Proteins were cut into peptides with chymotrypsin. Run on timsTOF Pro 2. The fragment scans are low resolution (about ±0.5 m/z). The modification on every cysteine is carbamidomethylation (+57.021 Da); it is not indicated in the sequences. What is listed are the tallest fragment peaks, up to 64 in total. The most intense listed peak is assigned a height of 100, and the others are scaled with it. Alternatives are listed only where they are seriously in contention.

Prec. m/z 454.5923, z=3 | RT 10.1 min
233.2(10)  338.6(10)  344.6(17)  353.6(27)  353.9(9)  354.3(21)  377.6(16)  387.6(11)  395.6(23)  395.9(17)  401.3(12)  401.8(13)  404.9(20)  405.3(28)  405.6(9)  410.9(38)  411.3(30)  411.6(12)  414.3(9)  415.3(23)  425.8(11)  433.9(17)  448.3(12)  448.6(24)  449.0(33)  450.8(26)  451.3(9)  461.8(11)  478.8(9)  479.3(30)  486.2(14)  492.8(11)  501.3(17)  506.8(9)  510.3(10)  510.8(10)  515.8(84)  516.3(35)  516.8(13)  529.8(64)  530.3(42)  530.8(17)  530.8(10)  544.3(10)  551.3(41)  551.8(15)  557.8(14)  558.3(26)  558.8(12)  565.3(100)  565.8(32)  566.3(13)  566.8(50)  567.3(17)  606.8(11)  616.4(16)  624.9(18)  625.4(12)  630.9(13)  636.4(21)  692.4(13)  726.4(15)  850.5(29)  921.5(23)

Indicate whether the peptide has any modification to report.
No, none.

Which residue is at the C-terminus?
Leucine or isoleucine, written L/I.

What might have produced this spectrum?
TKIRHVDAHATL (prob. 99%)

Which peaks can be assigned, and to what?
- y_2, 233.2
- b_11+++, 410.9
- b_7++, 425.8
- parent-H2O+++, 449.0
- y_9++, 510.3
- b_9++, 529.8
- b_10++, 565.3
- y_10++, 566.8
- y_11++, 630.9
- b_5, 636.4
- y_7, 726.4
- b_7, 850.5
- b_8, 921.5

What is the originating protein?
Ras GTPase-activating protein-binding protein 1 (G3BP1, Q13283), residues 75 to 86 (shared; other genes: 1).

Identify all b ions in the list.
b5, b7, b8, b9, b10 and b11.